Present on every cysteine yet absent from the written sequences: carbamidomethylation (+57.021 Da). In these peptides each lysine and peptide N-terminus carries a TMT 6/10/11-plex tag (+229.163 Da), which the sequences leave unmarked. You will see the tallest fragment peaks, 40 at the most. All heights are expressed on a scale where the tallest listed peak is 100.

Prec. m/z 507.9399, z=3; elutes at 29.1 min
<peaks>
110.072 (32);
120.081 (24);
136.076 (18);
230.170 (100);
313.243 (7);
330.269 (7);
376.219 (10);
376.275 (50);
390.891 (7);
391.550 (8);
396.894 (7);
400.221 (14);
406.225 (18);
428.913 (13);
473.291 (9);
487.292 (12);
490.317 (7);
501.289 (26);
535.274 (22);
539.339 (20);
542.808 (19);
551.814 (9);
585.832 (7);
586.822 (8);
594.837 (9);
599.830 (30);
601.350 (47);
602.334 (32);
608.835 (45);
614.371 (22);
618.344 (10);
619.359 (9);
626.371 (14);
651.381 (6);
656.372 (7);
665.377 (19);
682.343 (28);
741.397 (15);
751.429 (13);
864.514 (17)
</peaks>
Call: M(ox)SAFVDSYK
Chance of being right: 99%
Modifications: oxidation on M1; Calculated mass: 1520.7951 Da; Cleavages seen: 6 of 8; Precursor neutral mass: 1520.798 Da
Peak annotations:
<peaks>
110.072 (32) ?;
120.081 (24) imm(F);
136.076 (18) imm(Y);
230.170 (100) whole tag;
313.243 (7) ?;
330.269 (7) ?;
376.219 (10) ?;
376.275 (50) y1;
390.891 (7) ?;
391.550 (8) ?;
396.894 (7) ?;
400.221 (14) ?;
406.225 (18) ?;
428.913 (13) ?;
473.291 (9) ?;
487.292 (12) ?;
490.317 (7) ?;
501.289 (26) ?;
535.274 (22) b3;
539.339 (20) y2;
542.808 (19) ?;
551.814 (9) ?;
585.832 (7) ?;
586.822 (8) ?;
594.837 (9) ?;
599.830 (30) ?;
601.350 (47) ?;
602.334 (32) ?;
608.835 (45) ?;
614.371 (22) ?;
618.344 (10) b4-CH4SO;
619.359 (9) ?;
626.371 (14) y3;
651.381 (6) ?;
656.372 (7) ?;
665.377 (19) ?;
682.343 (28) b4;
741.397 (15) y4;
751.429 (13) ?;
864.514 (17) ?
</peaks>

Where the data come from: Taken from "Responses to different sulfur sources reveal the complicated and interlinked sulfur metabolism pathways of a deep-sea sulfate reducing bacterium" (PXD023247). The sample was taken from Oceanidesulfovibrio marinus. Enzyme: trypsin. Spectra were acquired by HCD fragmentation; the instrument was Q Exactive Plus.